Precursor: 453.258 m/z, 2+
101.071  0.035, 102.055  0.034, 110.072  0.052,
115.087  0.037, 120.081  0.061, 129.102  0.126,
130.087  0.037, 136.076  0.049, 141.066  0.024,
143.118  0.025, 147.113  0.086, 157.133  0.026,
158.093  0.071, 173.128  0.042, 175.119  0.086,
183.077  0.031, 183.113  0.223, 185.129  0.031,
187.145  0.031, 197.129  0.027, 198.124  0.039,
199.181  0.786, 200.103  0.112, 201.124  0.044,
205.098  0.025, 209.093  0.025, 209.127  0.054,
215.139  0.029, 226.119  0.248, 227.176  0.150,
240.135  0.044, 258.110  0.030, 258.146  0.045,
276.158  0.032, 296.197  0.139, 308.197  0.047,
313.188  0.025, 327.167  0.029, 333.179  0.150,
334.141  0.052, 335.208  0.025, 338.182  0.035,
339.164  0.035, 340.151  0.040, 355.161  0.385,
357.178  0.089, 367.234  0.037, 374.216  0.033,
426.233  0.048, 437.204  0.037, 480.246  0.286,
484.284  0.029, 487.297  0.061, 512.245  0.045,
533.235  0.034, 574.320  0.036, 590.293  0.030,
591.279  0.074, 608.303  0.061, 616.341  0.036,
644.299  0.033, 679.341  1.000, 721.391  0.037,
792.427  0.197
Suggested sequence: LIAQFGEK [99%]
PTMs: none | Intensity explained: 58% | Bonds covered: 7 of 7 | Source protein: Penicillin-binding protein 1A (mrcA, Q9KNU5) | Position in protein: 57-64 | Organism: Vibrio cholerae
Fragment matches: 101.071 [Q immonium]; 102.055 [E immonium]; 120.081 [F immonium]; 129.102 [y1-H2O]; 130.087 [y1-NH3]; 147.113 [y1]; 157.133 [internal IA-CO]; 185.129 [internal IA]; 199.181 [a2]; 200.103 [internal AQ]; 205.098 [internal FG]; 227.176 [b2]; 258.146 [y2-H2O]; 276.158 [y2]; 313.188 [internal IAQ]; 333.179 [y3]; 334.141 [internal FGE]; 480.246 [y4]; 590.293 [y5-H2O]; 591.279 [y5-NH3]; 608.303 [y5]; 679.341 [y6]; 792.427 [y7]

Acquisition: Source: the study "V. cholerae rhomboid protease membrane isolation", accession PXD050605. Species: Vibrio cholerae O1 biovar El Tor str. N16961. Experimental condition: strain: N16961; material: membrane fraction; fraction: gel band 10. Enzyme: trypsin. Acquisition instrument: Orbitrap Fusion Lumos.